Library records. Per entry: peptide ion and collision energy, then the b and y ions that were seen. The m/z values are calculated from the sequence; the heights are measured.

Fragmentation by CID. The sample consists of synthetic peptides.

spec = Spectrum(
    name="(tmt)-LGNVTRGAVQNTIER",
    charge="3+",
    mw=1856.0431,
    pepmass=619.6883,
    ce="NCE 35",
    peaks=[(175.119,2,"y1"),(304.162,3,"y2"),(343.254,5,"b1"),(380.701,4,"y6^2"),(400.276,2,"b2"),(417.246,3,"y3"),(430.235,1,"y7^2"),(435.772,17,"b6^2"),(464.282,2,"b7^2"),(465.754,3,"y8^2"),(494.265,1,"y9^2"),(499.801,6,"b8^2"),(514.319,10,"b3"),(518.293,3,"y4"),(549.335,12,"b9^2"),(572.315,2,"y10^2"),(613.387,23,"b4"),(632.336,8,"y5"),(670.386,18,"b11^2"),(672.373,4,"y12^2"),(714.435,5,"b5"),(720.910,43,"b12^2"),(729.395,2,"y13^2"),(757.905,21,"y14^2"),(760.395,16,"y6"),(777.452,22,"b13^2"),(841.973,100,"b14^2"),(859.463,14,"y7"),(930.500,2,"y8"),(987.522,14,"y9")]
)

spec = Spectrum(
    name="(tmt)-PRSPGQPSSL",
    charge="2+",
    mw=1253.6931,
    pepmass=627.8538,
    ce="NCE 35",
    peaks=[(219.134,4,"y2"),(306.166,3,"y3"),(327.223,1,"b1"),(362.719,2,"b5^2"),(403.219,46,"y4"),(426.748,38,"b6^2"),(464.746,2,"y9^2"),(475.274,20,"b7^2"),(483.324,9,"b2"),(518.790,58,"b8^2"),(531.277,9,"y5"),(562.307,83,"b9^2"),(570.356,18,"b3"),(588.299,10,"y6"),(667.409,2,"b4"),(685.352,17,"y7"),(724.430,9,"b5"),(772.384,4,"y8"),(852.489,100,"b6"),(928.485,2,"y9"),(1036.574,3,"b8")]
)

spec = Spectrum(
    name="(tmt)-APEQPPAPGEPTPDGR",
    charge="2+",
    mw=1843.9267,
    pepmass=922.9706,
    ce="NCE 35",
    peaks=[(301.207,27,"b1"),(347.167,2,"y3"),(398.260,2,"b2"),(444.220,9,"y4"),(463.222,2,"y9^2"),(527.303,39,"b3"),(545.268,2,"y5"),(595.794,20,"y12^2"),(642.321,53,"y6"),(655.361,83,"b4"),(752.414,9,"b5"),(771.363,2,"y7"),(772.871,14,"y15^2"),(828.385,3,"y8"),(849.467,2,"b6"),(925.437,6,"y9"),(996.474,9,"y10"),(1074.578,3,"b9"),(1093.527,19,"y11"),(1190.580,100,"y12"),(1203.621,46,"b10"),(1300.673,4,"b11"),(1318.639,5,"y13"),(1401.721,8,"b12"),(1544.734,56,"y15"),(1613.801,40,"b14"),(1670.822,4,"b15")]
)

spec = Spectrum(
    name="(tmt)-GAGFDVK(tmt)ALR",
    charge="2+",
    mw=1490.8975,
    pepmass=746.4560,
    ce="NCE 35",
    peaks=[(287.192,4,"b1"),(288.203,1,"y2"),(358.229,4,"b2"),(359.240,3,"y3"),(408.287,7,"y5^2"),(415.250,5,"b3"),(539.335,2,"y7^2"),(562.319,4,"b4"),(567.845,7,"y8^2"),(603.364,10,"y9^2"),(659.400,21,"b9^2"),(677.346,100,"b5"),(716.498,76,"y4"),(776.414,4,"b6"),(815.566,97,"y5"),(930.593,5,"y6"),(1077.662,4,"y7"),(1133.672,4,"b7"),(1134.683,10,"y8"),(1204.709,5,"b8"),(1205.720,9,"y9"),(1317.793,21,"b9")]
)

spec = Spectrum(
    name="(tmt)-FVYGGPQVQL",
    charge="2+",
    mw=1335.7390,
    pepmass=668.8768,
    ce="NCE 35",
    peaks=[(260.160,25,"y2"),(359.229,8,"y3"),(377.239,3,"b1"),(476.307,23,"b2"),(584.340,20,"y5"),(639.370,25,"b3"),(641.362,20,"y6"),(696.392,10,"b4"),(698.383,15,"y7"),(753.413,23,"b5"),(861.446,18,"y8"),(960.515,3,"y9"),(978.525,33,"b7"),(1077.593,100,"b8")]
)